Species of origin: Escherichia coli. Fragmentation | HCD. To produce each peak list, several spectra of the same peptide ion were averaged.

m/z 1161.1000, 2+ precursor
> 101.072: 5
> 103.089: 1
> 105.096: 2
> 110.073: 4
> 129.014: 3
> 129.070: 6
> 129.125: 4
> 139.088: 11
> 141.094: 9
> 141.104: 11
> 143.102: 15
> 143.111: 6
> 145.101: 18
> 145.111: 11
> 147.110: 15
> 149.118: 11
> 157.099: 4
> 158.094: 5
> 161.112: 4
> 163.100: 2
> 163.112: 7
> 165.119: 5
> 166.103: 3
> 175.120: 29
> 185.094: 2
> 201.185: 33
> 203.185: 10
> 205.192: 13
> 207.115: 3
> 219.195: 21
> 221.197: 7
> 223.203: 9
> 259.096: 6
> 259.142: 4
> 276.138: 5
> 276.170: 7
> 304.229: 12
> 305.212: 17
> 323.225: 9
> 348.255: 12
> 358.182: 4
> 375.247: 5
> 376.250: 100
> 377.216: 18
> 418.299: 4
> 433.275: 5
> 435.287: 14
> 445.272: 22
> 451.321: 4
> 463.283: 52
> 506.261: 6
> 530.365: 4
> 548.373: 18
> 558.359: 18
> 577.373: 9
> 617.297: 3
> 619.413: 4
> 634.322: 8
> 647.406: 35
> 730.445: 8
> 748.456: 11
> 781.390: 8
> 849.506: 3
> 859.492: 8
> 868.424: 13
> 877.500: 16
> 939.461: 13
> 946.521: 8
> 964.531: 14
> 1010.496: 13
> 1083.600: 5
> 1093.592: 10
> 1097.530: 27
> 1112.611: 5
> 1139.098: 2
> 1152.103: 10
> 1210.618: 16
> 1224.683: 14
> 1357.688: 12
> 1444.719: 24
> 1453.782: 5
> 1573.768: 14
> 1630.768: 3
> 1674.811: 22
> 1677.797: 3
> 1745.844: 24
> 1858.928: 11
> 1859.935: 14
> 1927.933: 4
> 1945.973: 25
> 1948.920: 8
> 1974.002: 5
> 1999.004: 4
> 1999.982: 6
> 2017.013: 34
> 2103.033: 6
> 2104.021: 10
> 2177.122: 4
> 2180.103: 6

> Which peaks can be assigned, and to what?
175.120 is y1; 276.170 is y2; 377.216 is y3; 506.261 is y4; 634.322 is y5; 781.390 is y6; 868.424 is y7; 939.461 is y8; 1010.496 is y9; 1097.530 is y10; 1210.618 is y11; 1357.688 is y12; 1444.719 is y13; 1573.768 is y14; 1674.811 is y15; 1745.844 is y16; 1858.928 is y17; 1945.973 is y18; 376.250 is b1; 463.283 is b2; 647.406 is b4; 748.456 is b5; 877.500 is b6; 964.531 is b7; 1224.683 is b9; 1453.782 is b12; 158.094 is y1-NH3; 259.142 is y2-NH3; 617.297 is y5-NH3; 445.272 is b2-H2O; 558.359 is b3-H2O; 730.445 is b5-H2O; 859.492 is b6-H2O; 946.521 is b7-H2O; 1093.592 is b8-H2O; 348.255 is a1; 435.287 is a2; 548.373 is a3; 619.413 is a4; 849.506 is a6; 1152.103 is precursor-H2O²⁺; 276.138 is FQ internal; 101.072 is imm(Q); 305.212 is whole tag; 1859.935 is y17 13C

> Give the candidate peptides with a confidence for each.
  [+304.2054]-ASLATESFISAASFQETTR 0.99

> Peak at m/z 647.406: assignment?
m/z 647.406 corresponds to b4, i.e. the first 4 residues (ASLA), charge 1+.